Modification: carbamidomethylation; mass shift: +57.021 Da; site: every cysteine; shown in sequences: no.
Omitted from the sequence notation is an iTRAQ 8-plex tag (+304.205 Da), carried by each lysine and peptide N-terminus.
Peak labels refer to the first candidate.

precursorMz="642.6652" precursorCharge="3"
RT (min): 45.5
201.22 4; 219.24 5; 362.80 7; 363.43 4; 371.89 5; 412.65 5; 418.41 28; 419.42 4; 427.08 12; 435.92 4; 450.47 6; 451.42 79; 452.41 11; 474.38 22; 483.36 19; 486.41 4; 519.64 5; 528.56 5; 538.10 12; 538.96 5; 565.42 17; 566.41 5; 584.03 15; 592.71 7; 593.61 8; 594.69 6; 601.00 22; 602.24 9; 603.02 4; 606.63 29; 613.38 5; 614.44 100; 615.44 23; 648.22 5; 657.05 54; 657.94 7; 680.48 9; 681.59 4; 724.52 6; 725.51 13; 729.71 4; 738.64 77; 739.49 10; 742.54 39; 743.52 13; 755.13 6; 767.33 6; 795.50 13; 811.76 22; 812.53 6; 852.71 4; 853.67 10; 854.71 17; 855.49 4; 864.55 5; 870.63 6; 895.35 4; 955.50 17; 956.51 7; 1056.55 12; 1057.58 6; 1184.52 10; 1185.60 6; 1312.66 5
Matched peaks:
ion	m/z
y1	451.42
y2	614.44
y3	742.54
y3 2+	371.89
y4	870.63
y4 2+	435.92
y5 2+	486.41
y9 2+	755.13
b1	418.41
b2	565.42
b3	680.48
b4	795.50
b5	955.50
b6	1056.55
b7	1184.52
b8	1312.66
b8 2+	657.05
b9 2+	738.64
y3-H2O	724.52
y3-NH3	725.51
b7-H2O 2+	584.03
b1 isotope	419.42
y1 isotope	452.41
y2 isotope	615.44
y3 isotope	743.52
b5 isotope	956.51
b6 isotope	1057.58
b7 isotope	1185.60
Matches: {"LFDDCTQQYK": "almost certain"}
Precursor error: -4.0 ppm; Intensity explained: 65%; Bond coverage: 9 of 9; Order not fixed by the main ion series: none

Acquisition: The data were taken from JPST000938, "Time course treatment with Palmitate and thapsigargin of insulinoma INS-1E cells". Sample from Rattus rattus. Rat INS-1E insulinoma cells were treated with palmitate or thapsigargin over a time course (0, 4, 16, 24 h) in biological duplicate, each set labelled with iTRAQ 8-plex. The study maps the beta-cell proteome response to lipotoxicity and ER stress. Recorded for this sample: material: INS-1E insulinoma cells; strain: INS-1E. The digesting enzyme was trypsin. For these measurements the instrument was LTQ Orbitrap Velos and fragmentation was done by CID. Fragment m/z values are accurate only to about 0.5.